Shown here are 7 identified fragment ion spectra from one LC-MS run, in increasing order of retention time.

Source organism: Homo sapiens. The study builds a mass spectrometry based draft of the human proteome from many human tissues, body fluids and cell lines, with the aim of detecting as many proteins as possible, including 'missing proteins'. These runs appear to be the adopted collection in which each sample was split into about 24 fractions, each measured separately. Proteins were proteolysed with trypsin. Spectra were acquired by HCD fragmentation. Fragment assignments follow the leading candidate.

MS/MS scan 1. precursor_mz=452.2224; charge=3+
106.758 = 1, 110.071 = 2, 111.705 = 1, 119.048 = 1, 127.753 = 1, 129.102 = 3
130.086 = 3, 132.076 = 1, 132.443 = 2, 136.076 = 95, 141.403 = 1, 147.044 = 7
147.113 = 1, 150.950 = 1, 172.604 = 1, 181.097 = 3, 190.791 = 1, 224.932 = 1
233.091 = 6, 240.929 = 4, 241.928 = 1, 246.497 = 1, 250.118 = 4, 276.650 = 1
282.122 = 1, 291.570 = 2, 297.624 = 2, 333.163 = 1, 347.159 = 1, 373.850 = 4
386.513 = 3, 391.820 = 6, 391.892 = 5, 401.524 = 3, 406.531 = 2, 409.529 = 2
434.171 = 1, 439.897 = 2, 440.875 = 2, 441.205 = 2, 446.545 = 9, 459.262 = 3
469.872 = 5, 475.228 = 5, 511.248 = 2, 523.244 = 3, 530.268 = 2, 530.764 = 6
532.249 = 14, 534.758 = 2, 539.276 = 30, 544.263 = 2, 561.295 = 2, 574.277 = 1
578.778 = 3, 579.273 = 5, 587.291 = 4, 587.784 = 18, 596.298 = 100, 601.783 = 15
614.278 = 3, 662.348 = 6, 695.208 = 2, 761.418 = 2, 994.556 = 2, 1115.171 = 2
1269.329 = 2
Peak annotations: 147.113 is y1, 561.295 is y4, 662.348 is y5, 761.418 is y6, 459.262 is y7 2+, 539.276 is y8 2+, 596.298 is y9 2+, 297.624 is b4 2+, 347.159 is b5 2+, 129.102 is y1-H2O, 130.086 is y1-NH3, 530.268 is y8-H2O 2+, 530.764 is y8-NH3 2+, 587.291 is y9-H2O 2+, 587.784 is y9-NH3 2+, 250.118 is a2, 446.545 is prec-NH3 3+, 136.076 is immonium Y
Possible identities:
* YNC[+57.0215]RVTEREK [0.99]
PTMs: carbamidomethylation on C3 | Formula: C55H91N19O19S | Monoisotopic mass: 1353.6459 Da | Explained intensity: 67% | Precursor neutral mass: 1353.645 Da | Order not fixed by the main ion series: E7-E9

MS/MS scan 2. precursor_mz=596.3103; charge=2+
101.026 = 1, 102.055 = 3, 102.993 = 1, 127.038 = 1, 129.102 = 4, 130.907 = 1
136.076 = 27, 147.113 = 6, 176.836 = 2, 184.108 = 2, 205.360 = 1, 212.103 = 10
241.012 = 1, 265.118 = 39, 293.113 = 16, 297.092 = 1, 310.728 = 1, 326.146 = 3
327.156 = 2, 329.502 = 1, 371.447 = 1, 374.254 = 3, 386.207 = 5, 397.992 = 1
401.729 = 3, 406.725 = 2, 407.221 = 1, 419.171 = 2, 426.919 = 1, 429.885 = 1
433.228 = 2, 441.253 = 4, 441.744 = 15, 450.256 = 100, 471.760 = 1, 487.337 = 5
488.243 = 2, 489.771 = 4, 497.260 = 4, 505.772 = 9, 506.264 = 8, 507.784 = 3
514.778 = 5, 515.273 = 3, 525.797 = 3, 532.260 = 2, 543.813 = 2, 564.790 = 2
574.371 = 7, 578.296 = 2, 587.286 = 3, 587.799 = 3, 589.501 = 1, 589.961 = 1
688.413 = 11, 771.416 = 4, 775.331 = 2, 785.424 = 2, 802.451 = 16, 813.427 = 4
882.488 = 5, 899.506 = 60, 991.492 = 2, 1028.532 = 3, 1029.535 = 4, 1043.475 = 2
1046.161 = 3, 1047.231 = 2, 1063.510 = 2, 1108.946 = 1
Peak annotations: 147.113 is y1, 374.254 is y3, 487.337 is y4, 574.371 is y5, 688.413 is y6, 802.451 is y7, 401.729 is y7 2+, 899.506 is y8, 450.256 is y8 2+, 1028.532 is y9, 514.778 is y9 2+, 293.113 is b2, 129.102 is y1-H2O, 785.424 is y7-NH3, 882.488 is y8-NH3, 441.253 is y8-H2O 2+, 441.744 is y8-NH3 2+, 505.772 is y9-H2O 2+, 506.264 is y9-NH3 2+, 265.118 is a2, 587.799 is prec-NH3 2+, 184.108 is internal-PN-CO, 212.103 is internal-PN, 326.146 is internal-PNN, 102.055 is immonium E, 136.076 is immonium Y
Possible identities:
* YEPNNSLARK [0.99]
PTMs: none | Formula: C51H82N16O17 | Monoisotopic mass: 1190.6044 Da | Explained intensity: 80% | Precursor neutral mass: 1190.606 Da | Order not fixed by the main ion series: A8-R9

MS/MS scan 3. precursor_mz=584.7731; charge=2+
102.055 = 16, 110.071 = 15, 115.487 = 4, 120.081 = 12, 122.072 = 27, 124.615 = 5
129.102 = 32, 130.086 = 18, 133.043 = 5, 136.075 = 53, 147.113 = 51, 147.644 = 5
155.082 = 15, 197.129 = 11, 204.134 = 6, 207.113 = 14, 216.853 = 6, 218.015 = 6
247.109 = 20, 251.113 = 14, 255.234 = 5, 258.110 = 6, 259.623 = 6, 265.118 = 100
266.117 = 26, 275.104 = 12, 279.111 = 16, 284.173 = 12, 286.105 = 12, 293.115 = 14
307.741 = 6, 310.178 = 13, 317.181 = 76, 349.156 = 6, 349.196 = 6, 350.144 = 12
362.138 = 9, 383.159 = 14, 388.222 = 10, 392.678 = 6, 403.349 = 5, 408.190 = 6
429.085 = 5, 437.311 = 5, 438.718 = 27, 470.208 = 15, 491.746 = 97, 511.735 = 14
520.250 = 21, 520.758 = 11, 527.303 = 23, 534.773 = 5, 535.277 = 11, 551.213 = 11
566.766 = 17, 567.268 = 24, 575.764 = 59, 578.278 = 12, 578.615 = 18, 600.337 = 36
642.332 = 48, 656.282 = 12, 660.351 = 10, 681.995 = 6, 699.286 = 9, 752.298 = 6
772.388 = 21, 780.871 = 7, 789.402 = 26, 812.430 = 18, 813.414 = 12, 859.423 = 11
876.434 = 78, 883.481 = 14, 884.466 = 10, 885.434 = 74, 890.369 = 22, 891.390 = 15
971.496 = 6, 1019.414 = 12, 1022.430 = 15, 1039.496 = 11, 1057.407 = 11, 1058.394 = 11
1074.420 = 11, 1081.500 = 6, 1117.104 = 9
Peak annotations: 147.113 is y1, 284.173 is y2, 527.303 is y4, 642.332 is y5, 789.402 is y6, 876.434 is y7, 438.718 is y7 2+, 1039.496 is y8, 520.250 is y8 2+, 293.115 is b2, 1022.430 is b8, 129.102 is y1-H2O, 130.086 is y1-NH3, 772.388 is y6-NH3, 511.735 is y8-NH3 2+, 275.104 is b2-H2O, 362.138 is b3-H2O, 102.055 is a1, 265.118 is a2, 575.764 is prec-H2O 2+, 110.071 is immonium H, 120.081 is immonium F, 136.075 is immonium Y
Possible identities:
* EYSFDSRHK [0.99]
PTMs: none | Formula: C51H73N15O17 | Monoisotopic mass: 1167.5309 Da | Explained intensity: 43% | Precursor neutral mass: 1167.532 Da | Order not fixed by the main ion series: S6-R7

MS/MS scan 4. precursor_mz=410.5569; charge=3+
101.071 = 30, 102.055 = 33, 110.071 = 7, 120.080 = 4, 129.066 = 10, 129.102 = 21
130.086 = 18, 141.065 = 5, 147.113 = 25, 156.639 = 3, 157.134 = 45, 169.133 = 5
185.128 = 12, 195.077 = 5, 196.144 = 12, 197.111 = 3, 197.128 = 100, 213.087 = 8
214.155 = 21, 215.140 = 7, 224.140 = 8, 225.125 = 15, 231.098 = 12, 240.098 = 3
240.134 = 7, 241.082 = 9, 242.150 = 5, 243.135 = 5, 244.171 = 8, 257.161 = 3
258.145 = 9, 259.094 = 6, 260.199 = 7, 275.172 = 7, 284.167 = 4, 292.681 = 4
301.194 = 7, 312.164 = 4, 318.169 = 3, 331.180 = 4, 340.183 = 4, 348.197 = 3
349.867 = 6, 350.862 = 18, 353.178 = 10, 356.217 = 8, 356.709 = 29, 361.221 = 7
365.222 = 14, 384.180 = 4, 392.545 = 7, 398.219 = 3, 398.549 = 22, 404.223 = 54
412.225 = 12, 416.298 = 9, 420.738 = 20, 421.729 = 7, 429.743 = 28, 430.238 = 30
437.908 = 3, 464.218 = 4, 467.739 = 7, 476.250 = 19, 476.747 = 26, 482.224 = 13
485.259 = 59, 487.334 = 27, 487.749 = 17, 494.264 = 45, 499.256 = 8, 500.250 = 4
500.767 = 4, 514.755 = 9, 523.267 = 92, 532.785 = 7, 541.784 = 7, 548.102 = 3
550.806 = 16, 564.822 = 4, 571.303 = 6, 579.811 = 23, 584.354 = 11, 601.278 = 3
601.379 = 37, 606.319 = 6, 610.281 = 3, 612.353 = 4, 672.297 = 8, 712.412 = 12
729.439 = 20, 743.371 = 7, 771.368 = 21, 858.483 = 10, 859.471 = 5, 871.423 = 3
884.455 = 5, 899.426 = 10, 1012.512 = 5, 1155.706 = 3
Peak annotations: 147.113 is y1, 260.199 is y2, 416.298 is y3, 487.334 is y4, 244.171 is y4 2+, 601.379 is y5, 301.194 is y5 2+, 729.439 is y6, 365.222 is y6 2+, 858.483 is y7, 429.743 is y7 2+, 494.264 is y8 2+, 550.806 is y9 2+, 242.150 is b2, 541.784 is b9 2+, 129.102 is y1-H2O, 130.086 is y1-NH3, 584.354 is y5-NH3, 292.681 is y5-NH3 2+, 712.412 is y6-NH3, 356.709 is y6-NH3 2+, 420.738 is y7-H2O 2+, 485.259 is y8-H2O 2+, 224.140 is b2-H2O, 225.125 is b2-NH3, 353.178 is b3-H2O, 482.224 is b4-H2O, 610.281 is b5-H2O, 101.071 is a1, 214.155 is a2, 404.223 is prec-H2O 3+, 215.140 is internal-LE-CO, 231.098 is internal-EE-CO, 241.082 is internal-EE-H2O, 243.135 is internal-LE, 259.094 is internal-EE, 102.055 is immonium E
Possible identities:
* QLEEQNARLK via the M+1 peak [0.90]
PTMs: none | Formula: C51H89N17O18 | Monoisotopic mass: 1227.6571 Da | Explained intensity: 49% | Precursor neutral mass: 1228.649 Da (M+1 peak) | Order not fixed by the main ion series: none

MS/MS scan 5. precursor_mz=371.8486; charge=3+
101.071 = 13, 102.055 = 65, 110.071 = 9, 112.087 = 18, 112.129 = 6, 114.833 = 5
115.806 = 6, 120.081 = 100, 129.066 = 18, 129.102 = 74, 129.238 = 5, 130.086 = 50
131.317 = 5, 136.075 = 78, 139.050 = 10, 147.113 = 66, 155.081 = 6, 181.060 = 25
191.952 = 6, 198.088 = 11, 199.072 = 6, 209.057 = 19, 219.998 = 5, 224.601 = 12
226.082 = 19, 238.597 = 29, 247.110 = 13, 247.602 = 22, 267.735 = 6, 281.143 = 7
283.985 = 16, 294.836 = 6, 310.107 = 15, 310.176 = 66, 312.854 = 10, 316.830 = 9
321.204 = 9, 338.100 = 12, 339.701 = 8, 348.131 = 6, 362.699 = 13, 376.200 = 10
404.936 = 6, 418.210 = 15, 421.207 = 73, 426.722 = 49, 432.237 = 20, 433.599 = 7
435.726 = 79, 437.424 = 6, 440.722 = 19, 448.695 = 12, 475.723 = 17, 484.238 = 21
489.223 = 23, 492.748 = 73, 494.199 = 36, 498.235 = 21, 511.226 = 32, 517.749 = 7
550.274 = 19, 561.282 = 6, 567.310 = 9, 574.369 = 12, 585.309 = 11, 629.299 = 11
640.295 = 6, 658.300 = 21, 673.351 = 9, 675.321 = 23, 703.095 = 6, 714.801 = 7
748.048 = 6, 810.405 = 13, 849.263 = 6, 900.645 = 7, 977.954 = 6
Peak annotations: 147.113 is y1, 310.176 is y2, 435.726 is y6 2+, 492.748 is y7 2+, 129.102 is y1-H2O, 130.086 is y1-NH3, 421.207 is y3-NH3, 426.722 is y6-H2O 2+, 484.238 is y7-NH3 2+, 226.082 is b2-H2O, 511.226 is b4-H2O, 658.300 is b5-H2O, 102.055 is a1, 432.237 is internal-RFQ, 101.071 is immonium Q, 112.087 is immonium R-NH3, 120.081 is immonium F, 136.075 is immonium Y
Possible identities:
* ENERFQYK [0.99]
PTMs: none | Formula: C49H72N14O16 | Monoisotopic mass: 1112.5251 Da | Explained intensity: 58% | Precursor neutral mass: 1112.524 Da | Order not fixed by the main ion series: E3-Q6

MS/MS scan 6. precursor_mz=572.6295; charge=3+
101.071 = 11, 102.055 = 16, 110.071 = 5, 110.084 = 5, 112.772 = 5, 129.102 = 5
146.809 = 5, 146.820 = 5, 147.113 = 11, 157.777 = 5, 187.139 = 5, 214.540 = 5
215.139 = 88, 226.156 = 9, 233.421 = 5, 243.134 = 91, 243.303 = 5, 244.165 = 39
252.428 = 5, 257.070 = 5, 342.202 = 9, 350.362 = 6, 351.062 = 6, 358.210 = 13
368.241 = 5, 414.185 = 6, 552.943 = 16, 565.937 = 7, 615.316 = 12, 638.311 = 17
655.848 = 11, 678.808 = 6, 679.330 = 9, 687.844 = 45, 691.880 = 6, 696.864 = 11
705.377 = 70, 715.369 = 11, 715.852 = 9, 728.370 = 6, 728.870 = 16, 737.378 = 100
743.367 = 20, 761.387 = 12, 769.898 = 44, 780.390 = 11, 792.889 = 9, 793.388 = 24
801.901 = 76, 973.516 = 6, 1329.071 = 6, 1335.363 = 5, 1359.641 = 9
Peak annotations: 147.113 is y1, 244.165 is y2, 358.210 is y3, 615.316 is y5, 743.367 is y6, 638.311 is y10 2+, 687.844 is y11 2+, 737.378 is y12 2+, 801.901 is y13 2+, 243.134 is b2, 342.202 is b3, 973.516 is b8, 129.102 is y1-H2O, 226.156 is y2-H2O, 655.848 is y11-CH4SO 2+, 679.330 is y11-NH3 2+, 705.377 is y12-CH4SO 2+, 728.370 is y12-H2O 2+, 728.870 is y12-NH3 2+, 769.898 is y13-CH4SO 2+, 792.889 is y13-H2O 2+, 793.388 is y13-NH3 2+, 215.139 is a2, 101.071 is immonium Q, 102.055 is immonium E
Possible identities:
* LEVVRM[+15.9949]TQQQENPK [0.99]
PTMs: oxidation on M6 | Formula: C71H122N22O25S | Monoisotopic mass: 1714.8672 Da | Explained intensity: 80% | Precursor neutral mass: 1714.867 Da | Order not fixed by the main ion series: R5-Q8, Q10-E11

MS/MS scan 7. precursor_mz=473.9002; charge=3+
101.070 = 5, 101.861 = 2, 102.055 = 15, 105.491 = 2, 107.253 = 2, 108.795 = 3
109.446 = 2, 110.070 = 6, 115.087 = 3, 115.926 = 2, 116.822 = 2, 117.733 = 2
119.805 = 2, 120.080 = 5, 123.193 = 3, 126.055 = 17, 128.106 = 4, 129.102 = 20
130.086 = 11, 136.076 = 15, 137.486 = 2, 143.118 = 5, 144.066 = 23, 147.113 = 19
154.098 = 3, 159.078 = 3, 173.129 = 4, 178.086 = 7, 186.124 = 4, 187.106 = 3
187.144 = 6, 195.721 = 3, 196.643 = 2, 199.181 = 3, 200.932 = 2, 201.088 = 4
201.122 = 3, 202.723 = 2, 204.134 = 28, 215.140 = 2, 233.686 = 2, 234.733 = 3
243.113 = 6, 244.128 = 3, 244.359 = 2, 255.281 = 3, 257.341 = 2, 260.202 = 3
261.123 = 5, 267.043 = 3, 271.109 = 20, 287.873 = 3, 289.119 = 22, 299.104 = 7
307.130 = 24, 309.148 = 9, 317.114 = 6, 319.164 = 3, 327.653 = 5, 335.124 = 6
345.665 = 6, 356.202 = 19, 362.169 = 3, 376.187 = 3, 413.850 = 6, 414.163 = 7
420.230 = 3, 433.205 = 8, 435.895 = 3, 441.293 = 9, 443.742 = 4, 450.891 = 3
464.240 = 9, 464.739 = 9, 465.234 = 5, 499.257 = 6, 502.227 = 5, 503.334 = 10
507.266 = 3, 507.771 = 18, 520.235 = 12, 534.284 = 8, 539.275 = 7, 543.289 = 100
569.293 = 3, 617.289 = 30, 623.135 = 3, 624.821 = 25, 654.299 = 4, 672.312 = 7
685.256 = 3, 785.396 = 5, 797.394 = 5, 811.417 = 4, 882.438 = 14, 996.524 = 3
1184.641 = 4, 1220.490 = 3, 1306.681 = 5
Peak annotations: 147.113 is y1, 204.134 is y2, 319.164 is y3, 376.187 is y4, 433.205 is y5, 520.235 is y6, 617.289 is y7, 309.148 is y7 2+, 443.742 is y9 2+, 507.771 is y10 2+, 543.289 is y11 2+, 624.821 is y12 2+, 335.124 is b2, 345.665 is b5 2+, 129.102 is y1-H2O, 130.086 is y1-NH3, 186.124 is y2-H2O, 187.106 is y2-NH3, 502.227 is y6-H2O, 996.524 is y10-H2O, 499.257 is y10-NH3 2+, 534.284 is y11-H2O 2+, 317.114 is b2-H2O, 672.312 is b5-H2O, 785.396 is b6-H2O, 144.066 is a1, 307.130 is a2, 356.202 is internal-AQR, 414.163 is internal-PSGGD, 101.070 is immonium Q, 102.055 is immonium E, 136.076 is immonium Y
Possible identities:
* [+42.0106]-EYAQRIPSGGDGK [0.99]
PTMs: acetylation on the N-terminus | Formula: C60H94N18O22 | Monoisotopic mass: 1418.6790 Da | Explained intensity: 59% | Precursor neutral mass: 1418.679 Da | Order not fixed by the main ion series: none